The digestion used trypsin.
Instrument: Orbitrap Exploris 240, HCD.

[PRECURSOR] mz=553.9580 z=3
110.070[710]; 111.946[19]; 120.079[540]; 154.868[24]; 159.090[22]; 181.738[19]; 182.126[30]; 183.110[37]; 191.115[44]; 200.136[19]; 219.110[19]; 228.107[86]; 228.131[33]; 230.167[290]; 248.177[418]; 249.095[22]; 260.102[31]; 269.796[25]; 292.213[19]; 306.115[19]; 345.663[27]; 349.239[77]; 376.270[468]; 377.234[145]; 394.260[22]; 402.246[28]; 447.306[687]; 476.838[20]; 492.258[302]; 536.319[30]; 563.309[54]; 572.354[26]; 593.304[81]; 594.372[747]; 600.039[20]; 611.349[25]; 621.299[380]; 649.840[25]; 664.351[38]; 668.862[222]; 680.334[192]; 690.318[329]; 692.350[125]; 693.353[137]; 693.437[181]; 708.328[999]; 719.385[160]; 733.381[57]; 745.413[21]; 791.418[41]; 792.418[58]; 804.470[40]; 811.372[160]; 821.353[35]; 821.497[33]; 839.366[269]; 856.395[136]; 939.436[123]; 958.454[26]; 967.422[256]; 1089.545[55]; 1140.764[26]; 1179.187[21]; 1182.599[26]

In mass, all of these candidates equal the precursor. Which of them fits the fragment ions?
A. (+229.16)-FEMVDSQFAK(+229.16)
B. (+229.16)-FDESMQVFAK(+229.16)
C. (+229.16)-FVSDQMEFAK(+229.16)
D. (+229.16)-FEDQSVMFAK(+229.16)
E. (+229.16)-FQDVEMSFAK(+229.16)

The peptide is (+229.16)-FDESMQVFAK(+229.16) (B). Matching the b and y ions to the spectrum gives 4 for A, 11 for B, 4 for C, 5 for D and 5 for E.

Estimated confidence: 99%
What each peak is:
ion	m/z
y1 +K(+229.16)	376.270
y2 +A	447.306
y3 +F	594.372
y4 +V	693.437
y5 +Q	821.497
b1 +(+229.16)-F	377.234
b2 +D	492.258
b3 +E	621.299
b4 +S	708.328
b5 +M	839.366
b6 +Q	967.422
y5-NH3	804.470
b4-H2O	690.318
b5-H2O	821.353
a1	349.239
a3	593.304
a4	680.334
a5	811.372
a6	939.436
internal-FA-CO	191.115
internal-QV-CO	200.136
internal-FA	219.110
internal-QV	228.131
internal-MQ	260.102
imm. F	120.079
whole tag	230.167